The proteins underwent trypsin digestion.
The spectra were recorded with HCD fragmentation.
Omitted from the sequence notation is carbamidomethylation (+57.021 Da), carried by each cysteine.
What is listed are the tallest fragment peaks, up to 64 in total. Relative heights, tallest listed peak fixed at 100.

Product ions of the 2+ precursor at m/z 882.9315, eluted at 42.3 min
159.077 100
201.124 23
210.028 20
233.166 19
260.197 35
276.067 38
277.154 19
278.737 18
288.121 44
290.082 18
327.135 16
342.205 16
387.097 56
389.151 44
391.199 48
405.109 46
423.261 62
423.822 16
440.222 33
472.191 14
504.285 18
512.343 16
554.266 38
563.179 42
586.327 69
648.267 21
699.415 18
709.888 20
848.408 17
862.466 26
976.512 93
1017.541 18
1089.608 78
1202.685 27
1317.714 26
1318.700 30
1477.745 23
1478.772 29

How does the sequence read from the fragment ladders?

Neutral mass 1763.848 Da (precursor m/z 882.9315, 2+).

y series, read from the C-terminus, starting from water plus a proton (19.018):
y2 260.197: +241.179 = maybe K + L/I; order not shown
y3 423.261: +163.064 = Y
y4 586.327: +163.066 = Y
y5 699.415: +113.088 = L/I
y6 862.466: +163.051 = Y
y7 976.512: +114.046 = N
y8 1089.608: +113.096 = L/I
y9 1202.685: +113.077 = L/I
y10 1317.714: +115.029 = D
y11 1477.745: +160.031 = C(+57.02)
MH+ minus the last y ion: 287.11 = maybe T + W; order not shown

b series from the N-terminal end, starting value H+ (1.007):
b2 159.077: +158.070 = maybe A + S, or G + T; order not shown
b3 288.121: +129.044 = E
b5 563.179: +275.058 = maybe C(+57.02) + D; order not shown

Result: {158.070}ECDLLNYLYY{241.179}, incomplete where a mass is shown. L stands for leucine or isoleucine, which have the same mass.

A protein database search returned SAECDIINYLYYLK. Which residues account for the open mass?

Gap 158.070 -> SA (158.069)
Gap 241.179 -> LK (241.179)
Its calculated mass is 1763.844 Da, and the precursor gives 1763.848.

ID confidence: 99%
Ions assigned: 159.077 -> b2, 976.512 -> y7, 1089.608 -> y8, 586.327 -> y4, 423.261 -> y3, 387.097 -> ECD-H2O internal, 391.199 -> INY internal, 405.109 -> ECD internal, 389.151 -> CDI internal, 288.121 -> b3, 563.179 -> b5, 554.266 -> NYLY internal, 276.067 -> CD internal, 260.197 -> y2, 440.222 -> YLY internal, 1202.685 -> y9, 862.466 -> y6, 1317.714 -> y10, 1477.745 -> y11, 277.154 -> YL internal, 699.415 -> y5, 504.285 -> IINY internal, 290.082 -> EC internal, 327.135 -> YY internal, 342.205 -> DII internal